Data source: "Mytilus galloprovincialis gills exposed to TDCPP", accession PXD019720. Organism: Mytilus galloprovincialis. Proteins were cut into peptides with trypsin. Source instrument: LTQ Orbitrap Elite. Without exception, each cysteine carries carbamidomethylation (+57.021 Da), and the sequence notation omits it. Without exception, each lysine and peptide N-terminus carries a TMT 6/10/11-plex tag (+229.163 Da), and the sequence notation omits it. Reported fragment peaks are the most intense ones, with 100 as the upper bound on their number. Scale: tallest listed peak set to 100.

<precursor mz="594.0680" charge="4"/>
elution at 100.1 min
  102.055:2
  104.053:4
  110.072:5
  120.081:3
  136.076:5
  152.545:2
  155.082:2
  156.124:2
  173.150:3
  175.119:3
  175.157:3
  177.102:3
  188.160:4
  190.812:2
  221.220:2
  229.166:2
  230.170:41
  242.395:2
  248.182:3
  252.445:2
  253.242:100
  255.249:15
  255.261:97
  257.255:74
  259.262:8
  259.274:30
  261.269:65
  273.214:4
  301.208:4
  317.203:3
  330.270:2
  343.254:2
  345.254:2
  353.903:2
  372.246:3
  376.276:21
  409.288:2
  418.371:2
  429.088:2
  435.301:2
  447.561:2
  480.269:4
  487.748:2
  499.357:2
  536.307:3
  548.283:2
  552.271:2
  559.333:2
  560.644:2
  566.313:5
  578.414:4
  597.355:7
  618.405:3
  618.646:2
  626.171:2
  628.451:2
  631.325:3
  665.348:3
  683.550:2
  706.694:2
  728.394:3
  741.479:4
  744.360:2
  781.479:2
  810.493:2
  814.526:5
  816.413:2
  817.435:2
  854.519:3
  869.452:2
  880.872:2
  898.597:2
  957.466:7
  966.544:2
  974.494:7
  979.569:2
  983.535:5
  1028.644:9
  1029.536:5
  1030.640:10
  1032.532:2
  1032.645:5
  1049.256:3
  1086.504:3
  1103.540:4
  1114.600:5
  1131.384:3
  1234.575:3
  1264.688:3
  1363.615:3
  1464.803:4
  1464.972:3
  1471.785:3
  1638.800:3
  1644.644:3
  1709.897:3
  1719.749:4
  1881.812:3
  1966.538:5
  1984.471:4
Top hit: LRDMNDEMENYKK
Confidence: 0.90
Could also be: -
Mods: only the fixed ones; Chemical formula: C93[13C]12H172N23[15N]3O31S2; Monoisotopic mass: 2372.2437 Da; Mass error: -0.3 ppm; Explained intensity: 16%; Bonds covered: 7 of 12; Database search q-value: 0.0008; Protein's organism: Mytilus galloprovincialis; Precursor neutral mass: 2372.243 Da
Peak annotations: 230.170: tag ion | 376.276: y1 | 974.494: b6 | 597.355: b3-NH3 | 957.466: b6-NH3 | 136.076: imm. Y | 104.053: imm. M | 1103.540: b7 | 728.394: b4-NH3 | 1086.504: b7-NH3 | 1363.615: b9 | 1234.575: b8 | 552.271: b7(2+) | 343.254: b1 | 102.055: imm. E | 487.748: b6(2+) | 499.357: b2